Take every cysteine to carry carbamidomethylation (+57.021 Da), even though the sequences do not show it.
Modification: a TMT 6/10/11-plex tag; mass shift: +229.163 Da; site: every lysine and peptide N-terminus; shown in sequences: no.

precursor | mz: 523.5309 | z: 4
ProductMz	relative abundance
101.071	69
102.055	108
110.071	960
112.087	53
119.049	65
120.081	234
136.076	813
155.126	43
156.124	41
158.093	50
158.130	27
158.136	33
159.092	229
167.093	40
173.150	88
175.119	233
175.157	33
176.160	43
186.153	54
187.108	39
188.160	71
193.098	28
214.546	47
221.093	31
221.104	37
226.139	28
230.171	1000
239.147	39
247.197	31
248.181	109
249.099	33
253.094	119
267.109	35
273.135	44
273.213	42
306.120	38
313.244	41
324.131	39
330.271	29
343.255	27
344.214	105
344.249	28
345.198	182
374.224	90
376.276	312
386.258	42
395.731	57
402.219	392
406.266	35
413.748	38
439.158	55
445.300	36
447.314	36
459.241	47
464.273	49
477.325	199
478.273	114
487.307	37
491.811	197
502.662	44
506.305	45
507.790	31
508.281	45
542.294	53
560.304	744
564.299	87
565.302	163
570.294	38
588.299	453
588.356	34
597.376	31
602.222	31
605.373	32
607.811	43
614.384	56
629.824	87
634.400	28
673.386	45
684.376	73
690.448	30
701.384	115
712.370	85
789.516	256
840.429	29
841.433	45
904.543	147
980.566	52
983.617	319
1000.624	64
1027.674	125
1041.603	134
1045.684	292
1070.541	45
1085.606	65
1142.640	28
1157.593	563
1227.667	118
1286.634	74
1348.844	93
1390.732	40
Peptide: DGWLYGEHDVSKAR
Estimated probability: 0.99
Competing matches: none close
Mods: only the fixed ones
Elemental formula: C88[13C]8H145N23[15N]2O27
Calculated monoisotopic mass: 2090.0951 Da
Error: -0.3 ppm
Matched intensity: 56%
Backbone bonds with an ion: 10 of 13
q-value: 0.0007
Protein match: BAR/IMD domain-containing adapter protein 2-like 1 (BAIAP2L1, Q9UHR4)
Matched peaks:
- 102.055: immonium E
- 110.071: immonium H
- 112.087: immonium R-NH3
- 136.076: immonium Y
- 158.093: y1-NH3
- 159.092: immonium W
- 175.119: y1
- 187.108: internal VS
- 193.098: internal YG-CO
- 221.093: internal YG
- 230.171: intact tag
- 249.099: internal EH-H2O
- 253.094: internal HD
- 267.109: internal EH
- 306.120: internal GEH-H2O
- 324.131: internal GEH
- 345.198: b1
- 374.224: a2
- 386.258: y5-H2O++
- 402.219: b2
- 439.158: internal GEHD
- 445.300: internal SK
- 560.304: a3
- 570.294: b3-H2O
- 588.299: b3
- 673.386: a4
- 690.448: y4
- 701.384: b4
- 789.516: y5
- 904.543: y6
- 1041.603: y7
- 1227.667: y9
- 1390.732: y10

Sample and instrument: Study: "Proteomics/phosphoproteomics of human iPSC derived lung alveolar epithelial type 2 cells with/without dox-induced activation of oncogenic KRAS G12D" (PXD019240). Biological source: Homo sapiens. The sample: strain: iPSC line with NKX2-1 GFP and SFTPC tdTomato reporters; material: iPSC-derived alveolar epithelial type 2 cells; genotype: doxycycline-inducible KRAS G12D in AAVS1; extract: whole proteome; tmt mix: doxycycline vs vehicle. The proteins had been digested by trypsin. Acquisition was done on Q Exactive HF-X. Multiply charged fragments may be listed at their singly charged m/z, since the data were charge-deconvoluted.